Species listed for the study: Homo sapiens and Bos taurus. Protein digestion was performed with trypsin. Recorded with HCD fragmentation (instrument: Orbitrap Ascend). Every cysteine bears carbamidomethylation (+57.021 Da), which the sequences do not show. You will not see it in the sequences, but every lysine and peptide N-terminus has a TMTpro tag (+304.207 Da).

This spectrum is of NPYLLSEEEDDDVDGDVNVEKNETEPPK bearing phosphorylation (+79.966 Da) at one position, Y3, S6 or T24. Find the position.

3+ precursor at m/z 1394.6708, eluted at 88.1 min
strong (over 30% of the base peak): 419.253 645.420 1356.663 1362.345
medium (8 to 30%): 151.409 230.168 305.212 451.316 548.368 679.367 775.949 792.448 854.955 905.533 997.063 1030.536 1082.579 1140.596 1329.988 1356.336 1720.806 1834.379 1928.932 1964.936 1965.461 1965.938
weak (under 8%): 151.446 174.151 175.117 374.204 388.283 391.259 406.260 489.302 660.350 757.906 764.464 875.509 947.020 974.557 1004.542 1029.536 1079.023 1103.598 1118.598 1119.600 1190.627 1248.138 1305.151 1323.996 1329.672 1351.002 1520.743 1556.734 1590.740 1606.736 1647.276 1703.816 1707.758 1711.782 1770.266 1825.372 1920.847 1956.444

NPYLLS[Phospho]EEEDDDVDGDVNVEKNETEPPK, with S6 as the site. When tested against b3 at 679.367, b4 at 792.448 and b5 at 905.533, the placement at S6 holds and the placement at Y3 does not. Supporting ion data: y8^2+ at 775.949, y11^2+ at 947.020 and y14^2+ at 1082.579. Fit: S6, not T24.

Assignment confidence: 0.99
Ions assigned:
tag ion	305.212
int PYL	374.204
a1	391.259
b1	419.253
y1	451.316
y2	548.368
y3	645.420
b3	679.367
y8^2+	775.949
b4	792.448
y5	875.509
b5	905.533
y11^2+	947.020
b6-98	974.557
y6	1004.542
y14^2+	1082.579
b7-98	1103.598
y7	1118.598
y7 M+1	1119.600
b14-98	1920.847